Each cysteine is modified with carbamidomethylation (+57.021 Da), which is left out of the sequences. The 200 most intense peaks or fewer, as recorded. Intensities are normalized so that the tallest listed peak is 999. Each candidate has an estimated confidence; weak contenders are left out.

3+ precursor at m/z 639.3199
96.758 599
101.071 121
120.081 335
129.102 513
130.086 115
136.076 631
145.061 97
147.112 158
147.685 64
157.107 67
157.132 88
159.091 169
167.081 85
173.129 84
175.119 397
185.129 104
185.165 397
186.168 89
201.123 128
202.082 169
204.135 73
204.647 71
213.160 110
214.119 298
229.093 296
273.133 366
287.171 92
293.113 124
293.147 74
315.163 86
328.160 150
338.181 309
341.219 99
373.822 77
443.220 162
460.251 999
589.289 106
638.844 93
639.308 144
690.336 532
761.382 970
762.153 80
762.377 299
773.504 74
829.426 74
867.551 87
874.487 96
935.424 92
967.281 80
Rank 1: SGGLSNNVVNNVATEPTSR - 90%
Elemental formula: C77H130N26O31; Calculated monoisotopic mass: 1914.9395 Da; Error: -0.9 ppm; Matched intensity: 36%; Bonds covered: 8 of 18; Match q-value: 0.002; Source protein: Sec16 Sec23-binding domain-containing protein (TRIADDRAFT_64202, B3S631); Order not fixed by the main ion series: S1-G2, S5-V12, P16-S18
Fragment ions: 145.061 (b2); 157.107 (y1-H2O); 175.119 (y1); 202.082 (b3); 287.171 (a4); 315.163 (b4); 328.160 (int. NNV); 443.220 (y4-NH3); 460.251 (y4); 589.289 (y5); 690.336 (y6); 761.382 (y7)

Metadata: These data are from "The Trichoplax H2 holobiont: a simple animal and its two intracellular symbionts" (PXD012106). The sample is from Trichoplax sp. H2. Sample conditions: material: whole animals. Protease for the digest: trypsin. Fragmentation: HCD; instrument: Q Exactive.